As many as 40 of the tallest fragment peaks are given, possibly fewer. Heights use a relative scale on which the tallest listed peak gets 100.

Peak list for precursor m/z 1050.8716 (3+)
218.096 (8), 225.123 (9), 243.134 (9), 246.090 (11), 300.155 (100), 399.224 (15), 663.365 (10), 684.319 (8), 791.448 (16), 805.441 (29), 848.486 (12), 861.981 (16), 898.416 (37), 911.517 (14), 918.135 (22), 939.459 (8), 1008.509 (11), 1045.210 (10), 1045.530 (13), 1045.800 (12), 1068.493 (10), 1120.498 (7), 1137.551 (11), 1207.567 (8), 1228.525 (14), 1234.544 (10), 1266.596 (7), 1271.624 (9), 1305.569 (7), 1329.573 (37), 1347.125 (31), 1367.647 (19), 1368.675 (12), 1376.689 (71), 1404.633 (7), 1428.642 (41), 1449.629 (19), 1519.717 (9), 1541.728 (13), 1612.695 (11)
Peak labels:
* 939.46 = y8
* 1068.49 = y9
* 1228.53 = y10
* 1329.57 = y11
* 1428.64 = y12
* 1541.73 = y13
* 1207.57 = y21^2
* 1271.62 = y22^2
* 1376.69 = y24^2
* 243.13 = b2
* 300.16 = b3
* 399.22 = b4
* 805.44 = b15^2
* 861.98 = b16^2
* 911.52 = b17^2
* 225.12 = b2-H2O
Potential peptides:
  (+42.01)-SIGVPIKVLHEAEGHIVTC(+57.02)ETNTGEVYR [0.90]
Modified residues: acetylation on the N-terminus and carbamidomethylation on C19 | Theoretical neutral mass: 3149.5815 Da | Error: +3.6 ppm | Backbone bonds with an ion: 11 of 27 | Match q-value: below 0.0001
Probably mixed in: NMVDPKDIDDDLEGEVTEEC(+57.02)GKFGAVNR, charge 3, m/z 1051.48; its peaks: b2 246.09, y7 791.45, y9 1008.51, y10 1137.55, y11 1266.60

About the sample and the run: The study's record names Homo sapiens and Mus musculus. Enzymatic digestion was performed using trypsin. Data were collected on Q Exactive.